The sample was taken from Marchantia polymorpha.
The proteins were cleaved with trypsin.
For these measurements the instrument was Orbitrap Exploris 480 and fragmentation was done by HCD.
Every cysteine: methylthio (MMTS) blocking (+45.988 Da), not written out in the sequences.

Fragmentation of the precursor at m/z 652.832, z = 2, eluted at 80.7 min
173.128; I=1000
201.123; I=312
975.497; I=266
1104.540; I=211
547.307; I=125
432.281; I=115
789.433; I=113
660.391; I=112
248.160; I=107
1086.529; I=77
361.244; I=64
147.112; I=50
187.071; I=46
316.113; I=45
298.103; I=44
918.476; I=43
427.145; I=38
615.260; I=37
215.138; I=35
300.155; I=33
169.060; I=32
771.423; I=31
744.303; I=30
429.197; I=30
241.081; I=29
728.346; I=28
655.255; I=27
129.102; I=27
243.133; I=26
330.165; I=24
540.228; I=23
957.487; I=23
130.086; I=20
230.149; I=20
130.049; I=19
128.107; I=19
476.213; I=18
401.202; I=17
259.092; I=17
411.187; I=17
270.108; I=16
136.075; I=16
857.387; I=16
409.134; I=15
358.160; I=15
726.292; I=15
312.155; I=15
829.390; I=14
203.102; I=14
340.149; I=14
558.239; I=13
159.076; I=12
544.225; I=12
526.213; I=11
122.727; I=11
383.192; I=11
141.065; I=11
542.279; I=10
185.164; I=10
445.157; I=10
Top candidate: SLEGEELDALTK [very high, 99%]
Modifications: none | Calculated mass: 1303.6507 Da | Bonds covered: 10 of 11 | Source protein: Malate dehydrogenase (AXG93_4905s1040, A0A176VHL4) | Protein positions: 227-238 | Observed mass: 1303.649 Da | Order taken from the database: S1-L2
Peaks accounted for:
147.112  y1
248.160  y2
361.244  y3
432.281  y4
547.307  y5
660.391  y6
789.433  y7
918.476  y8
975.497  y9
1104.540  y10
201.123  b2
330.165  b3
129.102  y1-18
130.086  y1-17
230.149  y2-18
771.423  y7-18
957.487  y9-18
1086.529  y10-18
312.155  b3-18
173.128  a2
159.076  int EG-28
169.060  int EG-18
187.071  int EG
215.138  int LT
241.081  int EE-18
243.133  int LE
259.092  int EE
298.103  int EGE-18
300.155  int LEG
316.113  int EGE
340.149  int ELD-18
358.160  int ELD
401.202  int DALT
429.197  int LEGE
445.157  int EGEE